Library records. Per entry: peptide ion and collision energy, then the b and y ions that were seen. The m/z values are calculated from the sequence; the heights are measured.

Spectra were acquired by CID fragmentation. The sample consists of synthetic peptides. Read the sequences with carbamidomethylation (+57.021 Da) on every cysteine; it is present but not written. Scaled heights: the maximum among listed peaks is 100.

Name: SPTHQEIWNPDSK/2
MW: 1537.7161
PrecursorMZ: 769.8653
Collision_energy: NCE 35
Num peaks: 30
234.145 19 y2
349.172 8 y3
373.677 4 y6(2+)
397.196 4 b7(2+)
423.199 9 b4
430.219 1 y7(2+)
446.225 74 y4
490.235 5 b8(2+)
494.740 1 y8(2+)
547.257 4 b9(2+)
551.257 16 b5
560.267 51 y5
627.299 99 y10(2+)
653.297 7 b11(2+)
677.823 50 y11(2+)
680.300 26 b6
696.813 8 b12(2+)
726.349 26 y12(2+)
746.347 66 y6
793.384 45 b7
859.431 28 y7
979.463 54 b8
988.473 46 y8
1093.506 100 b9
1116.532 50 y9
1190.559 1 b10
1253.591 19 y10
1305.586 69 b11
1354.639 11 y11
1392.618 11 b12

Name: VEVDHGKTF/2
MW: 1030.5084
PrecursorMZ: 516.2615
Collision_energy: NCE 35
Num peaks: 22
166.086 17 y1
226.629 1 y4(2+)
229.118 58 b2
267.134 30 y2
295.158 6 y5(2+)
328.187 10 b3
352.672 5 y6(2+)
383.198 7 b7(2+)
395.229 2 y3
402.206 68 y7(2+)
433.722 100 b8(2+)
443.214 15 b4
452.250 24 y4
466.727 24 y8(2+)
580.273 23 b5
589.309 46 y5
637.294 8 b6
704.336 27 y6
765.389 91 b7
803.405 74 y7
866.437 8 b8
932.447 6 y8

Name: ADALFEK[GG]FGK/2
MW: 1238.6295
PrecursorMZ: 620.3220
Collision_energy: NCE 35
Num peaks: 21
187.071 3 b2
204.134 6 y2
258.108 23 b3
351.203 17 y3
371.193 12 b4
435.229 8 y6(2+)
445.224 1 b7(2+)
491.771 12 y7(2+)
518.261 14 b5
518.759 5 b8(2+)
527.290 44 y8(2+)
584.803 5 y9(2+)
593.341 30 y4
647.304 7 b6
722.383 54 y5
869.452 100 y6
889.441 12 b7
982.536 13 y7
1036.510 11 b8
1053.573 4 y8
1093.531 7 b9

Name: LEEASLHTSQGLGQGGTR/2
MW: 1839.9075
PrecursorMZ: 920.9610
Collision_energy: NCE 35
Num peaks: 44
333.188 1 y3
372.177 6 b3
390.210 10 y4
443.214 4 b4
480.746 1 y10(2+)
484.738 3 b9(2+)
518.268 4 y5
530.246 4 b5
548.767 1 b10(2+)
575.290 32 y6
577.278 1 b11(2+)
599.800 11 y12(2+)
633.820 3 b12(2+)
643.330 8 b6
656.342 6 y13(2+)
662.331 2 b13(2+)
688.374 13 y7
699.858 9 y14(2+)
726.360 10 b14(2+)
735.376 37 y15(2+)
745.395 42 y8
754.871 3 b15(2+)
780.389 30 b7
783.381 2 b16(2+)
799.898 40 y16(2+)
833.905 3 b17(2+)
864.419 15 y17(2+)
873.454 26 y9
881.436 35 b8
960.486 74 y10
968.468 13 b9
1061.533 98 y11
1096.527 13 b10
1153.548 10 b11
1198.592 100 y12
1266.632 22 b12
1311.676 19 y13
1323.654 6 b13
1398.708 14 y14
1451.713 10 b14
1469.745 8 y15
1565.755 1 b16
1598.788 2 y16
1666.803 3 b17

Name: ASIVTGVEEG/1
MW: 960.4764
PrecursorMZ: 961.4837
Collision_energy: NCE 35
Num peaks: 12
371.229 1 b4
433.193 2 y4
472.277 6 b5
490.214 4 y5
529.298 10 b6
591.262 36 y6
628.366 48 b7
690.330 18 y7
757.409 45 b8
803.415 6 y8
886.452 100 b9
890.447 4 y9

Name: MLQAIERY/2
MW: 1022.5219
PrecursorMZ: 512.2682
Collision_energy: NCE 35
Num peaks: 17
182.081 11 y1
245.132 32 b2
290.658 4 y4(2+)
338.182 25 y2
373.190 40 b3
390.206 46 y6(2+)
421.731 50 b7(2+)
444.228 35 b4
446.748 10 y7(2+)
467.225 72 y3
557.312 27 b5
580.309 55 y4
651.346 100 y5
686.354 8 b6
779.405 94 y6
842.455 25 b7
892.489 7 y7

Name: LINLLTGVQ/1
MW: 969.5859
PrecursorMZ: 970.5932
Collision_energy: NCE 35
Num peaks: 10
341.218 5 b3
404.214 4 y4
454.302 8 b4
517.298 4 y5
567.386 10 b5
630.382 2 y6
668.434 13 b6
725.456 12 b7
744.425 4 y7
824.524 100 b8

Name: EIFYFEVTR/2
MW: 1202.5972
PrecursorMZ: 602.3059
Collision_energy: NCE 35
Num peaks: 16
175.119 1 y1
243.134 9 b2
276.167 16 y2
375.235 22 y3
390.202 6 b3
407.708 3 y6(2+)
481.243 29 y7(2+)
504.278 50 y4
553.266 5 b4
651.346 100 y5
700.334 3 b5
814.409 37 y6
829.377 2 b6
928.445 2 b7
961.478 40 y7
1029.493 1 b8

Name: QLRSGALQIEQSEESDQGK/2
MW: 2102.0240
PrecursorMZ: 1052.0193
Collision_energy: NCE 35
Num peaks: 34
332.193 61 y3
398.251 7 b3
447.220 11 y4
485.283 7 b4
534.252 75 y5
568.739 7 y10(2+)
613.342 14 b6
663.294 54 y6
726.426 29 b7
792.337 18 y7
809.881 4 y15(2+)
854.484 43 b8
879.369 79 y8
886.427 4 b16(2+)
931.448 43 y17(2+)
950.456 75 b17(2+)
967.568 71 b9
978.966 79 b18(2+)
987.990 25 y18(2+)
1007.428 61 y9
1096.611 64 b10
1136.470 93 y10
1224.670 50 b11
1249.554 64 y11
1311.702 25 b12
1377.613 18 y12
1440.744 39 b13
1490.697 18 y13
1569.787 54 b14
1618.755 11 y15
1656.819 11 b15
1705.787 11 y16
1771.846 100 b16
1899.904 7 b17

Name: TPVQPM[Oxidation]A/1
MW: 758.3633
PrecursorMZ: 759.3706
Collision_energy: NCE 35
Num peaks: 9
237.090 4 y2
298.176 5 b3
334.143 100 y3
426.235 75 b4
462.202 11 y4
523.287 1 b5
561.270 3 y5
658.323 4 y6
670.323 10 b6

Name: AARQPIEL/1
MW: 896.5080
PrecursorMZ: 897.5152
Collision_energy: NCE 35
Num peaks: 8
299.183 20 b3
427.241 22 b4
471.281 20 y4
599.340 4 y5
637.378 12 b6
755.441 12 y6
766.421 100 b7
826.478 1 y7

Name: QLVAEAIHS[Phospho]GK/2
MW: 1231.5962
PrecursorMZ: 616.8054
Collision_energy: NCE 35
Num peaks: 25
204.134 7 y2
242.150 54 b2
311.141 8 y5(2+)
341.218 55 b3
346.660 2 y6(2+)
371.133 80 y3
411.181 16 y7(2+)
412.255 15 b4
431.743 13 b8(2+)
446.700 44 y8(2+)
496.234 57 y9(2+)
508.192 100 y4
515.242 29 b9(2+)
541.298 36 b5
552.776 58 y10(2+)
621.276 2 y5
692.313 75 y6
725.419 11 b7
821.355 17 y7
862.478 35 b8
892.392 98 y8
991.461 67 y9
1029.476 5 b9
1086.498 19 b10
1104.545 15 y10

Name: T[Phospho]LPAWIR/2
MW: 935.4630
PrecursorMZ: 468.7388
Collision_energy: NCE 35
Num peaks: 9
175.119 4 y1
288.203 14 y2
295.105 33 b2
321.690 72 y5(2+)
474.282 3 y3
545.319 2 y4
642.372 100 y5
649.275 12 b5
762.359 3 b6

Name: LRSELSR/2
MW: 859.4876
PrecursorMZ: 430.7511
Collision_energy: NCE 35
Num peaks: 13
175.119 32 y1
262.151 6 y2
270.192 19 b2
296.158 1 y5(2+)
343.695 4 b6(2+)
357.224 13 b3
374.209 18 y6(2+)
375.235 59 y3
486.267 55 b4
504.278 10 y4
591.310 100 y5
599.351 33 b5
686.383 49 b6